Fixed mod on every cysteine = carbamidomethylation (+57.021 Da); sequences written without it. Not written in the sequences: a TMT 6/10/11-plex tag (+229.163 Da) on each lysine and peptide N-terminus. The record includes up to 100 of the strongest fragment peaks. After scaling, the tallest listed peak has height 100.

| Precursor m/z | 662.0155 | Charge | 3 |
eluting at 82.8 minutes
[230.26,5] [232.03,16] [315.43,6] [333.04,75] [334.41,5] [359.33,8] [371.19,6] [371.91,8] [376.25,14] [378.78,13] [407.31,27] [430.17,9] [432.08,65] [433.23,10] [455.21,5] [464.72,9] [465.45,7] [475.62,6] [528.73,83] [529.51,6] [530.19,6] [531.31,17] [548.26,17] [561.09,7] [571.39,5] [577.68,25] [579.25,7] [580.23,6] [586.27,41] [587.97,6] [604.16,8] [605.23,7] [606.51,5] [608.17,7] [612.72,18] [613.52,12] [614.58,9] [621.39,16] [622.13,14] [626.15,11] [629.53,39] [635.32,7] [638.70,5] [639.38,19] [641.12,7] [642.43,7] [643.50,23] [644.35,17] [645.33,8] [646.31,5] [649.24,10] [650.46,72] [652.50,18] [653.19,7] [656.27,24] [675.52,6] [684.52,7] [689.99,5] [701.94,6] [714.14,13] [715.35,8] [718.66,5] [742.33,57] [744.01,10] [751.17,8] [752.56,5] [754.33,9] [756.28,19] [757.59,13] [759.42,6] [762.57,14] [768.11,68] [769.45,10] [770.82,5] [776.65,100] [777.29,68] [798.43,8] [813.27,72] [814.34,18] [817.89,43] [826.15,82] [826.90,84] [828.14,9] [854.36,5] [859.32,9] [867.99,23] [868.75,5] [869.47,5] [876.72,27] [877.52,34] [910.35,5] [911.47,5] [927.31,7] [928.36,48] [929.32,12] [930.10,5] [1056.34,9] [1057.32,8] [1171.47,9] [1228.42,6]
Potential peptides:
1. INDAVANEDGPQVVTGR (0.99)
Mods: only the fixed ones; Chemical formula: C80[13C]4H139N24[15N]O30; Error: +1.1 ppm; Intensity explained: 48%; Bond coverage: 9 of 16; Residues whose order the peaks leave open: I1-V5, A6-N7, P11-Q12, G16-R17
Peak labels: 232.03 [y2], 333.04 [y3], 432.08 [y4], 531.31 [y5], 756.28 [y7], 378.78 [y7^2], 407.31 [y8^2], 928.36 [y9], 464.72 [y9^2], 622.13 [y12^2], 742.33 [b5], 927.31 [b7], 1056.34 [b8], 528.73 [b8^2], 1228.42 [b10], 776.65 [b13^2], 826.90 [b14^2], 876.72 [b15^2], 612.72 [y12-H2O^2], 626.15 [b4-NH3], 867.99 [b15-H2O^2], 586.27 [y11^2 or b9^2], 813.27 [y8 or b6], 1171.47 [y11 or b9], 656.27 [prec-H2O^3], 433.23 [y4 iso1], 929.32 [y9 iso1]

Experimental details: Organisms in this study: Homo sapiens and Mus musculus. Sample details: material: hippocampus; tmt channels: Ubqln2 knockout and wild type littermates mixed; method: TMT10-plex SPS-MS3, Orbitrap Fusion; fraction: 8. The digesting enzyme was trypsin. Ion dissociation was performed by CID. Fragment tolerance: 0.5 m/z.